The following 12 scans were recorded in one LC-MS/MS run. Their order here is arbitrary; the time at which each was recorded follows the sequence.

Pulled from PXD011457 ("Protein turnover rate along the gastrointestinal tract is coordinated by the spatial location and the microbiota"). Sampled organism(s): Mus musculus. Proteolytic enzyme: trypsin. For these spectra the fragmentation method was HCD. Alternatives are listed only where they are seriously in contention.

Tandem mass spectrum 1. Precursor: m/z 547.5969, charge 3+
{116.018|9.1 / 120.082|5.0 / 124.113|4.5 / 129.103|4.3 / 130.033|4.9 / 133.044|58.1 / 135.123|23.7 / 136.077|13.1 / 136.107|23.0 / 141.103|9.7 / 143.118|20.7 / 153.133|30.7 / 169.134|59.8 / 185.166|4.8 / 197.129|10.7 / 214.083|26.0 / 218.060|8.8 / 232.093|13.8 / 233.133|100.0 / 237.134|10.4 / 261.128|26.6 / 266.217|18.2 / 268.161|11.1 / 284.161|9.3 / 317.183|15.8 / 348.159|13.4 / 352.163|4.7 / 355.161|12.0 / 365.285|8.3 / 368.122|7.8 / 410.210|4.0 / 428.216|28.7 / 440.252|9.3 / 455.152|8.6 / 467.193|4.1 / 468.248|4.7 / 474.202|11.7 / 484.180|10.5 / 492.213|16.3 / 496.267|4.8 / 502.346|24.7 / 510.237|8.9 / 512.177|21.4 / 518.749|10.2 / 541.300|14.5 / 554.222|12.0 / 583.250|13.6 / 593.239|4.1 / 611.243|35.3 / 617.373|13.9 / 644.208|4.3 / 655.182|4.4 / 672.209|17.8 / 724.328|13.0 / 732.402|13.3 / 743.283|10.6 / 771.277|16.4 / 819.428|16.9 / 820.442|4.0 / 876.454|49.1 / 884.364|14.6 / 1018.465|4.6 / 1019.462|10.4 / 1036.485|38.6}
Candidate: M[Oxidation]ISSGIC[Carbamidomethyl]GSDDHVLK[Label:13C(6)]
Estimated probability: 0.99
Explained peaks: C(cam) immonium = 133.044, y1-18 = 135.123, y1-17 = 136.107, y1 = 153.133, b2-64 = 197.129, int(SSG-18) = 214.083, int(C[Carbamidomethyl]G) = 218.060, int(SSG) = 232.093, a2 = 233.133, int(HV) = 237.134, b2 = 261.128, y2 = 266.217, b3-64 = 284.161, b3 = 348.159, int(DHV) = 352.163, y3 = 365.285, int(DDH) = 368.122, b5-64 = 428.216, int(SDDH) = 455.152, int(DDHV) = 467.193, b5-18 = 474.202, b5 = 492.213, y4 = 502.346, y9-17^2 = 510.237, y9^2 = 518.749, b6-64 = 541.300, y5 = 617.373, y6 = 732.402, y7 = 819.428, y8 = 876.454, y9-18 = 1018.465, y9-17 = 1019.462, y9 = 1036.485
RT: 34.6 min

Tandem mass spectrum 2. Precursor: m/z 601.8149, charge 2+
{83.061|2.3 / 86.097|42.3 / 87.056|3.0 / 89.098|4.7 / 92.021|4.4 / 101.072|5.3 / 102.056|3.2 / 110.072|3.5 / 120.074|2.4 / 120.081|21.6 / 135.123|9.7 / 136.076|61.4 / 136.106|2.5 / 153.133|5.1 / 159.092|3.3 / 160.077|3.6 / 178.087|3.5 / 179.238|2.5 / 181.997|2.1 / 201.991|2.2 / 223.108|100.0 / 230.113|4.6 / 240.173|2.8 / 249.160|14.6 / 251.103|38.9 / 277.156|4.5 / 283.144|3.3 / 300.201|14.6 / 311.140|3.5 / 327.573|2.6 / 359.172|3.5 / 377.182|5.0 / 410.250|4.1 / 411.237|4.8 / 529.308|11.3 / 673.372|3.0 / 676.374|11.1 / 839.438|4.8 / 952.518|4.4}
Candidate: SYLYFTQFK[Label:13C(6)]
Estimated probability: 0.99
Explained peaks: L/I immonium = 86.097, Q immonium = 101.072, F immonium = 120.081, y1-18 = 135.123, Y immonium = 136.076, y1-17 = 136.106, y1 = 153.133, a2 = 223.108, int(TQ) = 230.113, int(YL-28) = 249.160, b2 = 251.103, int(YL) = 277.156, int(YF-28) = 283.144, y2 = 300.201, int(YF) = 311.140, int(FTQ-18) = 359.172, int(FTQ) = 377.182, y3-18 = 410.250, y3-17 = 411.237, y4 = 529.308, y5 = 676.374, y6 = 839.438, y7 = 952.518
RT: 54.0 min

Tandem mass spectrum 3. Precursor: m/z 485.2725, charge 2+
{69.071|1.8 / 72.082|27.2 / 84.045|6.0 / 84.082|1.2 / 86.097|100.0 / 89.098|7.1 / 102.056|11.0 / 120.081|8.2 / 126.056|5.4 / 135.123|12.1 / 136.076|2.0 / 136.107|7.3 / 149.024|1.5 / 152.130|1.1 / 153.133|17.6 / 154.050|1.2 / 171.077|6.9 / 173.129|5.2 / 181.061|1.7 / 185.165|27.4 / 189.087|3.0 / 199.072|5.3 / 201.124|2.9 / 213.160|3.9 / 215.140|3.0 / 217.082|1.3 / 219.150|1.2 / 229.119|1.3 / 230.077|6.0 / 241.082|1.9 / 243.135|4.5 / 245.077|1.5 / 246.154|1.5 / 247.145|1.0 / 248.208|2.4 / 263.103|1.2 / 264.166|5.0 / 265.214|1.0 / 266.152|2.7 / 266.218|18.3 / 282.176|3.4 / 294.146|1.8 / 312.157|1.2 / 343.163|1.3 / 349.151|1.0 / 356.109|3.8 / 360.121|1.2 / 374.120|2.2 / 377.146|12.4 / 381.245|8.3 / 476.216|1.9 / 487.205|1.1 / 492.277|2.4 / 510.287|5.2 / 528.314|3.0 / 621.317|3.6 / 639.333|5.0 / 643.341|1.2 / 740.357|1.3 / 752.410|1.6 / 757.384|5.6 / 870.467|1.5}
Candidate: VINDFVEK[Label:13C(6)]
Estimated probability: 0.99
Explained peaks: V immonium = 72.082, E-18 immonium = 84.045, L/I immonium = 86.097, E immonium = 102.056, F immonium = 120.081, y1-18 = 135.123, y1-17 = 136.107, y1 = 153.133, a2 = 185.165, int(VE-28) = 201.124, b2 = 213.160, int(FV-28) = 219.150, int(VE) = 229.119, int(ND) = 230.077, int(FV) = 247.145, int(DF) = 263.103, y2-18 = 264.166, y2 = 282.176, int(IND) = 343.163, int(NDF) = 377.146, y3 = 381.245, int(NDFV) = 476.216, y4 = 528.314, y5 = 643.341, y6-17 = 740.357, y6 = 757.384, y7 = 870.467
RT: 34.8 min

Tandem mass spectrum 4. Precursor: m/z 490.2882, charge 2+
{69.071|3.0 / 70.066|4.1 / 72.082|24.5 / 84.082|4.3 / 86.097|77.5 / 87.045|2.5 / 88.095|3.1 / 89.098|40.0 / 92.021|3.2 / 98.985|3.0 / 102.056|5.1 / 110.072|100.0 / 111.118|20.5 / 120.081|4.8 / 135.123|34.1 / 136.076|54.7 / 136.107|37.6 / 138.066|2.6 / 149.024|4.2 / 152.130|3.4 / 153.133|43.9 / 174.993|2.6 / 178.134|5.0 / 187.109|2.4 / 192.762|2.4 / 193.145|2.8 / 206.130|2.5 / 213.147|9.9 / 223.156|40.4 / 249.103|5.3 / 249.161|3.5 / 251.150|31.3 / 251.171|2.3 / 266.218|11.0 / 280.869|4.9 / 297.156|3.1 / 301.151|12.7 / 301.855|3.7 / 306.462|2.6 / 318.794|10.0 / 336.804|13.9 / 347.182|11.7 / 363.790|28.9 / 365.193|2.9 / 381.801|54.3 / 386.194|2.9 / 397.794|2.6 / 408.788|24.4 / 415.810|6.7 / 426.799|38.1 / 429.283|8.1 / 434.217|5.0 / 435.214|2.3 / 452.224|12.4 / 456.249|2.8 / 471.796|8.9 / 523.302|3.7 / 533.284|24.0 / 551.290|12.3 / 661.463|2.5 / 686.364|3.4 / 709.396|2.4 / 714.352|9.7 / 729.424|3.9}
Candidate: HLNSVYLK[Label:13C(6)]
Estimated probability: 0.99
Explained peaks: V immonium = 72.082, L/I immonium = 86.097, H immonium = 110.072, y1-18 = 135.123, Y immonium = 136.076, y1-17 = 136.107, y1 = 153.133, int(SV) = 187.109, a2 = 223.156, b2 = 251.150, y2 = 266.218, int(NSV) = 301.151, b3-18 = 347.182, b3 = 365.193, y3 = 429.283, b4-18 = 434.217, b4 = 452.224, a5 = 523.302, b5-18 = 533.284, b5 = 551.290, a6 = 686.364, b6 = 714.352, y6 = 729.424
RT: 28.8 min

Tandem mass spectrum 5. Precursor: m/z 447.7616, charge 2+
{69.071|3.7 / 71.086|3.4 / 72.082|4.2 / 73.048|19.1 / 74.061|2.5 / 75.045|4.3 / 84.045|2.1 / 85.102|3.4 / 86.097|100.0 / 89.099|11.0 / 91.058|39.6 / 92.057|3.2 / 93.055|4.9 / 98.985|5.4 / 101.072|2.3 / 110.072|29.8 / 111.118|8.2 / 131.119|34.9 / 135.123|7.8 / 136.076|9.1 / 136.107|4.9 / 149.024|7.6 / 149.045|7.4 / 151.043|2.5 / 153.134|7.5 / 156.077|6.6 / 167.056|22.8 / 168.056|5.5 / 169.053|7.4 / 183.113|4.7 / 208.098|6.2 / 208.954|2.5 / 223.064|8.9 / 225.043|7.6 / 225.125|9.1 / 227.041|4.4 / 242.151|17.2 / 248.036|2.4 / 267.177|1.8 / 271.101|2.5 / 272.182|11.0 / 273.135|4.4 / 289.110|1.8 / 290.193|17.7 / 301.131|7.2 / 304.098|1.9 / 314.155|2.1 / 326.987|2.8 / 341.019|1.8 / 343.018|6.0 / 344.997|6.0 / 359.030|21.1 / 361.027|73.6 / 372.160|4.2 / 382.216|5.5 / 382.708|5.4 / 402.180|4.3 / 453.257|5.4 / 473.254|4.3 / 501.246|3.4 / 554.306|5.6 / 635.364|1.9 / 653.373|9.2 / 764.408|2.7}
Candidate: LQVTYHK[Label:13C(6)]
Estimated probability: 0.99
Explained peaks: V immonium = 72.082, T immonium = 74.061, Q-17 immonium = 84.045, L/I immonium = 86.097, Q immonium = 101.072, H immonium = 110.072, y1-18 = 135.123, Y immonium = 136.076, y1-17 = 136.107, y1 = 153.134, b2-17 = 225.125, b2 = 242.151, y2-18 = 272.182, y2 = 290.193, y6-18^2 = 382.216, y6-17^2 = 382.708, int(TYH) = 402.180, y3 = 453.257, int(VTYH) = 501.246, y4 = 554.306, y5-18 = 635.364, y5 = 653.373, y6-17 = 764.408
RT: 24.1 min

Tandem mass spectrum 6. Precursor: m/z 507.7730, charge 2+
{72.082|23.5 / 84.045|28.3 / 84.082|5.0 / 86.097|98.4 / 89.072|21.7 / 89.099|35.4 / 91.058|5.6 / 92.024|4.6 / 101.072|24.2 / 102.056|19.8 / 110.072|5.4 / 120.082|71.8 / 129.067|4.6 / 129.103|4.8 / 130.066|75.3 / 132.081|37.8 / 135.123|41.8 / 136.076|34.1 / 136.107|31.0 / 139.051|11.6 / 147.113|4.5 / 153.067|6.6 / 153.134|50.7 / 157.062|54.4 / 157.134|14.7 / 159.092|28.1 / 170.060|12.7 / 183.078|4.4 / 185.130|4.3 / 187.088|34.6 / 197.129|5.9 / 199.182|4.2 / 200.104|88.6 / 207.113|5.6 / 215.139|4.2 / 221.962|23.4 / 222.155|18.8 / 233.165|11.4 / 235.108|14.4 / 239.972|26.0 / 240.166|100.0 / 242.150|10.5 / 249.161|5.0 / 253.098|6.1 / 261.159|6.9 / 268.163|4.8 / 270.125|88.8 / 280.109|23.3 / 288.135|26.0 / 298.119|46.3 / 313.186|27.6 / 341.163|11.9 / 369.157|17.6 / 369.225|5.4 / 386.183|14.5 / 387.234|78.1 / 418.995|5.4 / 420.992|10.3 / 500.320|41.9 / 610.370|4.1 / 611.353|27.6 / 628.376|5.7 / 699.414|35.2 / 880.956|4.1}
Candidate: EWAQIFSK[Label:13C(6)]
Estimated probability: 0.99
Explained peaks: E-18 immonium = 84.045, L/I immonium = 86.097, Q immonium = 101.072, a1 = 102.056, F immonium = 120.082, y1-18 = 135.123, y1-17 = 136.107, y1 = 153.134, W immonium = 159.092, int(AQ) = 200.104, int(FS-28) = 207.113, y2-18 = 222.155, int(IF-28) = 233.165, int(FS) = 235.108, y2 = 240.166, y4-17^2 = 242.150, int(IF) = 261.159, a2 = 288.135, b2-18 = 298.119, int(AQI) = 313.186, b3-18 = 369.157, y3-18 = 369.225, int(WAQ) = 386.183, y3 = 387.234, y4 = 500.320, y5-18 = 610.370, y5-17 = 611.353, y5 = 628.376, y6 = 699.414
RT: 49.2 min

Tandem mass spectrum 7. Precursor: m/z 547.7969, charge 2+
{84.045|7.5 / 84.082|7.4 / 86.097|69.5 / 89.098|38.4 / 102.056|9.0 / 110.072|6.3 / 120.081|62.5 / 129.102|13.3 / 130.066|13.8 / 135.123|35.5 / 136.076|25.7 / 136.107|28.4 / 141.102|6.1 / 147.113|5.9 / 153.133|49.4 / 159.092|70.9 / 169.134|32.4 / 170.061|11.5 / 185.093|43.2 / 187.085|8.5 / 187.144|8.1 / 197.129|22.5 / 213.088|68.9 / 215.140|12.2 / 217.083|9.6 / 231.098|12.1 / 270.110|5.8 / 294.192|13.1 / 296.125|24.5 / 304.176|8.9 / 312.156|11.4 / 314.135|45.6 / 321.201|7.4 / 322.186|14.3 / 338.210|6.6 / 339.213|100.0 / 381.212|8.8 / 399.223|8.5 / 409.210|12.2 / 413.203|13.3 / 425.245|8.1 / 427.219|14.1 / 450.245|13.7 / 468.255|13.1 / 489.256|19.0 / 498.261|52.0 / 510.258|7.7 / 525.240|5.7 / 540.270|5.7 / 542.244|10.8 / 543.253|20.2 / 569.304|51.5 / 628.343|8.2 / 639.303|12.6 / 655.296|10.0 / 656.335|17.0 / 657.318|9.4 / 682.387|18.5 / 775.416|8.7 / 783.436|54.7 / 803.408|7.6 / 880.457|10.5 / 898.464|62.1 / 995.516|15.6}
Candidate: VPDTITEWK[Label:13C(6)]
Estimated probability: 0.99
Explained peaks: E-18 immonium = 84.045, L/I immonium = 86.097, E immonium = 102.056, y1-18 = 135.123, y1-17 = 136.107, y1 = 153.133, W immonium = 159.092, a2 = 169.134, int(PD-28) = 185.093, int(TI-28) = 187.144, b2 = 197.129, int(PD) = 213.088, int(TI) = 215.140, int(DT) = 217.083, int(TE) = 231.098, int(PDT-18) = 296.125, b3 = 312.156, int(PDT) = 314.135, y2-18 = 321.201, y2-17 = 322.186, y2 = 339.213, b4 = 413.203, int(PDTI) = 427.219, y3-18 = 450.245, y3 = 468.255, y8-18^2 = 489.256, y8^2 = 498.261, y4 = 569.304, y5 = 682.387, y6 = 783.436, y7-18 = 880.457, y7 = 898.464, y8 = 995.516
RT: 42.2 min

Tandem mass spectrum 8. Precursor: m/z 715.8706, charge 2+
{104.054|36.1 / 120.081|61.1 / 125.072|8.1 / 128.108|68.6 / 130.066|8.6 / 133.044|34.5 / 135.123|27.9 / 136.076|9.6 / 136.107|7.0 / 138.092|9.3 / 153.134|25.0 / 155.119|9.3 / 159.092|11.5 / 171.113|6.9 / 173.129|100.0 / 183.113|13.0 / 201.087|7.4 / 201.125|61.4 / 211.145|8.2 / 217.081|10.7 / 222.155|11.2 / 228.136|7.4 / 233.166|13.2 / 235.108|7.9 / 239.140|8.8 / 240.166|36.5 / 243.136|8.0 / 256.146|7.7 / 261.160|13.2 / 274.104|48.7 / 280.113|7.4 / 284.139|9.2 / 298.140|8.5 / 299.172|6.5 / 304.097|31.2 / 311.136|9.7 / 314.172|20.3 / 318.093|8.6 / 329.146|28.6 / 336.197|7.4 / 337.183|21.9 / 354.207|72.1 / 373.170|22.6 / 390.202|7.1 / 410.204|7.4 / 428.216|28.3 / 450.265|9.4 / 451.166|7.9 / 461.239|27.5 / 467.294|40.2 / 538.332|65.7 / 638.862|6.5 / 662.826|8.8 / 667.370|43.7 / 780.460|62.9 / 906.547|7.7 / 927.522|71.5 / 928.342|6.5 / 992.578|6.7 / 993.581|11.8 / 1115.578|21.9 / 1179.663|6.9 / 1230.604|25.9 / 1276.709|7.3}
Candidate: VTDGMFLEALNSK[Label:13C(6)]
Estimated probability: 0.99
Explained peaks: M immonium = 104.054, F immonium = 120.081, y1-18 = 135.123, y1-17 = 136.107, y1 = 153.134, a2 = 173.129, b2-18 = 183.113, int(EA) = 201.087, b2 = 201.125, int(TD) = 217.081, y2-18 = 222.155, int(LN) = 228.136, int(FL-28) = 233.166, y2 = 240.166, int(LE) = 243.136, int(FL) = 261.160, int(TDG) = 274.104, b3-18 = 298.140, int(ALN) = 299.172, int(DGM) = 304.097, int(LEA) = 314.172, y3-18 = 336.197, y3-17 = 337.183, y3 = 354.207, b4 = 373.170, int(FLE) = 390.202, int(EALN) = 428.216, y4-17 = 450.265, int(DGMF) = 451.166, int(FLEA) = 461.239, y4 = 467.294, y5 = 538.332, y6 = 667.370, y7 = 780.460, y8 = 927.522, y10 = 1115.578, y11 = 1230.604
RT: 55.0 min

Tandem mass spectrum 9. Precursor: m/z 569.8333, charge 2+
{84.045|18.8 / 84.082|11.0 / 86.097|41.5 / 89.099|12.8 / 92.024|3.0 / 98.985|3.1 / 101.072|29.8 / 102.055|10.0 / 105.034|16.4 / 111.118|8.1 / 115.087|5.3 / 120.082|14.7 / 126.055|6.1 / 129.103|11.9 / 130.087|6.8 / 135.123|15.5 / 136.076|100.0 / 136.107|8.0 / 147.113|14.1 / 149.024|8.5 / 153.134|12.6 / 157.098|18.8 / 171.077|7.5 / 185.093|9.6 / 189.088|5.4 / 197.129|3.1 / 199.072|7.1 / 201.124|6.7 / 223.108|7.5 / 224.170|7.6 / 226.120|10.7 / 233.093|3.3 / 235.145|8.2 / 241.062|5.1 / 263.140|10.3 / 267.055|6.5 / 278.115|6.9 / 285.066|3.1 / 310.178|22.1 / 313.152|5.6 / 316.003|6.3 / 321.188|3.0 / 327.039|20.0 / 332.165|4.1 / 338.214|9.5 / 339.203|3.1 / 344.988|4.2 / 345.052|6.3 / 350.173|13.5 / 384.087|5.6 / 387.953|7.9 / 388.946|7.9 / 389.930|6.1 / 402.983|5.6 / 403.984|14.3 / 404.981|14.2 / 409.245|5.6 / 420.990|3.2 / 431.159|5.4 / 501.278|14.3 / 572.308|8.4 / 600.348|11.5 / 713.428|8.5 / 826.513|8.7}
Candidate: SPQLLVYNAK[Label:13C(6)]
Estimated probability: 0.99
Explained peaks: Q-17 immonium = 84.045, L/I immonium = 86.097, Q immonium = 101.072, y1-18 = 135.123, Y immonium = 136.076, y1-17 = 136.107, y1 = 153.134, a2 = 157.098, b2 = 185.093, y2 = 224.170, b3 = 313.152, y3-17 = 321.188, y3 = 338.214, int(PQL) = 339.203, y4 = 501.278, y5 = 600.348, y6 = 713.428, y7 = 826.513
RT: 40.3 min

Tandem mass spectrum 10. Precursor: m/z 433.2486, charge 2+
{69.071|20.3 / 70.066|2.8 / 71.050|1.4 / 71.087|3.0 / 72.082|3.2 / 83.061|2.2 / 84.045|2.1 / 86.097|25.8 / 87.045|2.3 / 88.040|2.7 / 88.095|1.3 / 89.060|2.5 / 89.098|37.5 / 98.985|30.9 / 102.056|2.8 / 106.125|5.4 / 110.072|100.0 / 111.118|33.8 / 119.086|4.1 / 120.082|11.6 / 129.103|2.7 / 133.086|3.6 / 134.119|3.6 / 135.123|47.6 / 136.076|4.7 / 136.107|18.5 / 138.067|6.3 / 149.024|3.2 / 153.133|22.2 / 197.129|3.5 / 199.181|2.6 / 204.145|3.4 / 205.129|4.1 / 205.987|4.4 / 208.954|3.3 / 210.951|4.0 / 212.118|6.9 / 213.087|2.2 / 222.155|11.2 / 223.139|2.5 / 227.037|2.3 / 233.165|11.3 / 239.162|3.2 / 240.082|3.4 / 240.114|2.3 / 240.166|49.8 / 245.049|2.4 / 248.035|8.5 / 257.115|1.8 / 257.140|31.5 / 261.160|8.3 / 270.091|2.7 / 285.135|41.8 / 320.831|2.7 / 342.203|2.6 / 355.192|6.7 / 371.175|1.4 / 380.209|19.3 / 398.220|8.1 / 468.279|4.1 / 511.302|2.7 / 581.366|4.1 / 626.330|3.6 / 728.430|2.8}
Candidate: HFLLDSK[Label:13C(6)]
Estimated probability: 0.99
Explained peaks: L/I immonium = 86.097, D immonium = 88.040, H immonium = 110.072, F immonium = 120.082, y1-18 = 135.123, y1-17 = 136.107, y1 = 153.133, y2-18 = 222.155, y2-17 = 223.139, int(FL-28) = 233.165, y2 = 240.166, a2 = 257.140, int(FL) = 261.160, b2 = 285.135, int(LLD) = 342.203, y3 = 355.192, b3-18 = 380.209, b3 = 398.220, y4 = 468.279, b4 = 511.302, y5 = 581.366, b5 = 626.330, y6 = 728.430
RT: 32.2 min

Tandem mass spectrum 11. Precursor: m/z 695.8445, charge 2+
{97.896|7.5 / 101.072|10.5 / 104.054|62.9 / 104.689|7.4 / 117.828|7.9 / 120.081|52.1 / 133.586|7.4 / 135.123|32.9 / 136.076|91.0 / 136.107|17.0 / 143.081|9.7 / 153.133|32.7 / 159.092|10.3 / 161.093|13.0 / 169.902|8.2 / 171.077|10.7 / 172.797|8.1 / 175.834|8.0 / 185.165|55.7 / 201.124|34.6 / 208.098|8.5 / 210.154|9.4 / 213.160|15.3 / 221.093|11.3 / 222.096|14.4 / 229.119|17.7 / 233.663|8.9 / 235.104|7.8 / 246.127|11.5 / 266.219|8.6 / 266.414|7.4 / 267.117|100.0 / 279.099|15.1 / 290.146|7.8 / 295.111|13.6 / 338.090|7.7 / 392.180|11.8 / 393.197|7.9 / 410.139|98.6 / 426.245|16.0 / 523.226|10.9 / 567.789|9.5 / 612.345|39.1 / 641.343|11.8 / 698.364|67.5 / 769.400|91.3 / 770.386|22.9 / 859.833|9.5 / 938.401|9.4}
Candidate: MYDLVAGSQC[Carbamidomethyl]LK[Label:13C(6)]
Estimated probability: 0.99
Explained peaks: Q immonium = 101.072, M immonium = 104.054, y1-18 = 135.123, Y immonium = 136.076, y1-17 = 136.107, y1 = 153.133, int(LV-28) = 185.165, int(DL-28) = 201.124, int(LV) = 213.160, int(DL) = 229.119, y2 = 266.219, a2 = 267.117, int(YD) = 279.099, b2 = 295.111, b3 = 410.139, y3 = 426.245, b4 = 523.226, y5 = 641.343, y6 = 698.364, y7 = 769.400
RT: 45.3 min

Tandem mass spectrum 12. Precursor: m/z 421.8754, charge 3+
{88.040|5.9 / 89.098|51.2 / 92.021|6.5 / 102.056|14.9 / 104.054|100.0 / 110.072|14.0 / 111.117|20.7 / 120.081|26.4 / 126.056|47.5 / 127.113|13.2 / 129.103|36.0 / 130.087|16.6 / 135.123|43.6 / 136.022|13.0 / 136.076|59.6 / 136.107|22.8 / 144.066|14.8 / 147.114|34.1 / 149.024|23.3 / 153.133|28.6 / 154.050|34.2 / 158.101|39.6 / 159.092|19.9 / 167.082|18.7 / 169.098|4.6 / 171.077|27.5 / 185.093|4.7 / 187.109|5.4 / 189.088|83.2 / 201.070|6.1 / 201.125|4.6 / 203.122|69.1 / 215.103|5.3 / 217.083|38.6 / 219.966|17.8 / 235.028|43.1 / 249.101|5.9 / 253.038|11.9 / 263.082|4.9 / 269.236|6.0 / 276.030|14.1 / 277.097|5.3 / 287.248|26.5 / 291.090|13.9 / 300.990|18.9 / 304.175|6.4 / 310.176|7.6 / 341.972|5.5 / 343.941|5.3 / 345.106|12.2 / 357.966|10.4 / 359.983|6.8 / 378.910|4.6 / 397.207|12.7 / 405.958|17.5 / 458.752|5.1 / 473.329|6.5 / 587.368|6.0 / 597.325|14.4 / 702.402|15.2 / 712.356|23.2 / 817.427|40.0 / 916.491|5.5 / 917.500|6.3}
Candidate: SEMVDDNWK[Label:13C(6)]K[Label:13C(6)]
Estimated probability: 0.99
Explained peaks: D immonium = 88.040, E immonium = 102.056, M immonium = 104.054, y1-18 = 135.123, y1-17 = 136.107, y1 = 153.133, W immonium = 159.092, a2 = 189.088, b2 = 217.083, y2-18 = 269.236, y2 = 287.248, int(DDN) = 345.106, y7^2 = 458.752, y3 = 473.329, y4 = 587.368, y5 = 702.402, y6 = 817.427, y7 = 916.491, y7 iso1 = 917.500
RT: 30.2 min